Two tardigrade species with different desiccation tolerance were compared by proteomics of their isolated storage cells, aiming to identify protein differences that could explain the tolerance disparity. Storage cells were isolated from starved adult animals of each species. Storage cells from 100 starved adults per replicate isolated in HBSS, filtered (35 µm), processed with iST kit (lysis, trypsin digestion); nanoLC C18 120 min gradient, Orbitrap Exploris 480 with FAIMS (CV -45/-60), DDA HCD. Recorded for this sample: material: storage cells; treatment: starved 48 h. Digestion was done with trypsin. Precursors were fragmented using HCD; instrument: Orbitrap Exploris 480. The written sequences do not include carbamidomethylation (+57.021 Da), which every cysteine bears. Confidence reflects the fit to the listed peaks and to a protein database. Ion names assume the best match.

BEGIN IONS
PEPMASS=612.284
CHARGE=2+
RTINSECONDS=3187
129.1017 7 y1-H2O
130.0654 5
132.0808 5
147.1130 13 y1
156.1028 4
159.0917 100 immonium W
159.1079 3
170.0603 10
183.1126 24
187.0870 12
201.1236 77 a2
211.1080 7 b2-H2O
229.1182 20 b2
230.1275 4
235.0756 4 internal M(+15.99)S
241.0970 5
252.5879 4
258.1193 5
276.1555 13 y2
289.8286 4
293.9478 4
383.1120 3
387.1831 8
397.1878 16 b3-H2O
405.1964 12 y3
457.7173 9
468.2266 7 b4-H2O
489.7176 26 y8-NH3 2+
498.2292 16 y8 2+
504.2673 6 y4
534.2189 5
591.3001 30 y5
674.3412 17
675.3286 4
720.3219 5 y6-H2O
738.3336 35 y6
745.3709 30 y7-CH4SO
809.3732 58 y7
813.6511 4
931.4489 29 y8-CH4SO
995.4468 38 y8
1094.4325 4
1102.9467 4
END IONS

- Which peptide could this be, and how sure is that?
  #1 EVWAM(+15.99)SVEEK (99%)